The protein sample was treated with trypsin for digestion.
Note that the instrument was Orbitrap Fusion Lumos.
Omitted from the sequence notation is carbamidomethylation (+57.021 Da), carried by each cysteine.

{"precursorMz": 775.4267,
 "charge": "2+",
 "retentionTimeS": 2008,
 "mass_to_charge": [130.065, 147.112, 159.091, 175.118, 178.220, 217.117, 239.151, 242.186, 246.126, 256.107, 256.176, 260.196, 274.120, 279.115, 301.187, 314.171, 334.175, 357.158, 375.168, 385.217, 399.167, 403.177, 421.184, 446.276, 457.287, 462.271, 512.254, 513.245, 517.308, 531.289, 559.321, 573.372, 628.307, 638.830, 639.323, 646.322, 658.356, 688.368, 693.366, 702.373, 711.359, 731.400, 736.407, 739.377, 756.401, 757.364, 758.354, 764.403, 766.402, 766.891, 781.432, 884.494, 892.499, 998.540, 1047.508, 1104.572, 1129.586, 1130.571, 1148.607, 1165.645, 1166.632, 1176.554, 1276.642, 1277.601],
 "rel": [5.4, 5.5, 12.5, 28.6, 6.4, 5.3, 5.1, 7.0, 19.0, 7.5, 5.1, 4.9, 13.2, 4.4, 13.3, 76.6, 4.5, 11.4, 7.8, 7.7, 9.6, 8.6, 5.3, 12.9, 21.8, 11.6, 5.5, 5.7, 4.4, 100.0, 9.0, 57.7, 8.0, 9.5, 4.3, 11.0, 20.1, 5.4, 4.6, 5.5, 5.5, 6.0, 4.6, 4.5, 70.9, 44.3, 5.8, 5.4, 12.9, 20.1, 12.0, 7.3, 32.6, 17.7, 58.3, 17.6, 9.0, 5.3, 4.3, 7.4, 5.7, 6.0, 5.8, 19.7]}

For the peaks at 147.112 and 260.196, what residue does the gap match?
The peaks are 113.084 apart, matching leucine or isoleucine (L/I) with residue mass 113.084.

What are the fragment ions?
147.112 is y1 +K | 260.196 is y2 +L | 446.276 is y3 +W | 658.356 is y5 +PD | 1165.645 is y10 | 256.176 is b2 +VR | 385.217 is b3 +E | 693.366 is b6 +PPN | 764.403 is b7 +A | 892.499 is b8 +K | 1104.572 is b10 +PD | 702.373 is b12++ +WL | 242.186 is y2-H2O | 1148.607 is y10-NH3 | 638.830 is y11-H2O++ | 639.323 is y11-NH3++ | 239.151 is b2-NH3 | 736.407 is a7 | 159.091 is imm W

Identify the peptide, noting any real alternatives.
VREPPNAKPDWLK, 99%

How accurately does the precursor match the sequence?
The expected m/z is 775.4279, making the error -1.6 ppm.